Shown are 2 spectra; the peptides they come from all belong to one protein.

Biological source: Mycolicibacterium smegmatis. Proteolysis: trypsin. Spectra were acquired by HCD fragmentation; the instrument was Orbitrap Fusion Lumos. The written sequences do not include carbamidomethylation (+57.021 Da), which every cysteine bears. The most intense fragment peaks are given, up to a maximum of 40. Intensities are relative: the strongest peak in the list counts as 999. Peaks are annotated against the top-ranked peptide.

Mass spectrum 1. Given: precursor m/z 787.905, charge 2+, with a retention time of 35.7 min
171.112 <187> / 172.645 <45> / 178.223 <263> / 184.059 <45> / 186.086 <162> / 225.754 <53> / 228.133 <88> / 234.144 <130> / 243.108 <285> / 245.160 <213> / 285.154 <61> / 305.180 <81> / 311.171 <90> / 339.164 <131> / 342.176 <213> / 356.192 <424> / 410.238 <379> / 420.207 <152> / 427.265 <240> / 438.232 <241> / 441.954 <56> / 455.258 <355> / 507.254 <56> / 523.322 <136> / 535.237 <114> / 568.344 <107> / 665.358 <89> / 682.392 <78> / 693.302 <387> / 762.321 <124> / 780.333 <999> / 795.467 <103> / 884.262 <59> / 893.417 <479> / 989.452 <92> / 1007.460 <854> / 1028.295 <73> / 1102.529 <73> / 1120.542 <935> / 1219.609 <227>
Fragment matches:
780.333: y8
1120.542: y11
1007.460: y10
893.417: y9
356.192: b4
693.302: y7
455.258: b5
243.108: int. GGQ
438.232: b5-NH3
427.265: a5
1219.609: y12
342.176: int. GGQV
171.112: b2
186.086: int. GQ
420.207: y4
339.164: b4-NH3
234.144: y2
762.321: y8-H2O
535.237: y5
568.344: b6
795.467: b8
989.452: y10-H2O
665.358: b7-NH3
228.133: b3
305.180: y3
682.392: b7
1102.529: y11-H2O
285.154: int. GQV
Top candidate: LGGQVLNLSGTDDASK
How sure: 99%

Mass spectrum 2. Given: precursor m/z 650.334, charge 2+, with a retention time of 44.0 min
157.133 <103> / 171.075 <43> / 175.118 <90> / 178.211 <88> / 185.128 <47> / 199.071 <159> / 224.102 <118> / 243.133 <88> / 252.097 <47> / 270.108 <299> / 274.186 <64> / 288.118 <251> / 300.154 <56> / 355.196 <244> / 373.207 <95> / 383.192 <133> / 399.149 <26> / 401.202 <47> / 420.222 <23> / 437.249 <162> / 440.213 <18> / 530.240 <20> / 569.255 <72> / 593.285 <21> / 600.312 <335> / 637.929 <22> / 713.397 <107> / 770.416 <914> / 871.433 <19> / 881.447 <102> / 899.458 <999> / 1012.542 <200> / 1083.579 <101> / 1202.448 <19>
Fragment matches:
899.458: y7
770.416: y6
600.312: y4
270.108: b3-H2O
288.118: b3
1012.542: y8
437.249: y3
199.071: b2-H2O
383.192: b4-H2O
713.397: y5
157.133: int. AI-CO
881.447: y7-H2O
1083.579: y9
373.207: a4
175.118: y1
243.133: int. IE
569.255: b6-H2O
274.186: y2
300.154: int. IEG
401.202: b4
185.128: int. AI
420.222: y3-NH3
530.240: b5
440.213: int. LYY
Top candidate: ESAIEGLYYVR
How sure: 99%

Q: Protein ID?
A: DUF1542 domain-containing protein (MSMEG_4681, A0R1A4).

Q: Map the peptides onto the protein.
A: LGGQVLNLSGTDDASK (49-64), ESAIEGLYYVR (95-105).

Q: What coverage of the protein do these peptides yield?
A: The coverage comes to 27 of 272 residues, or 10%.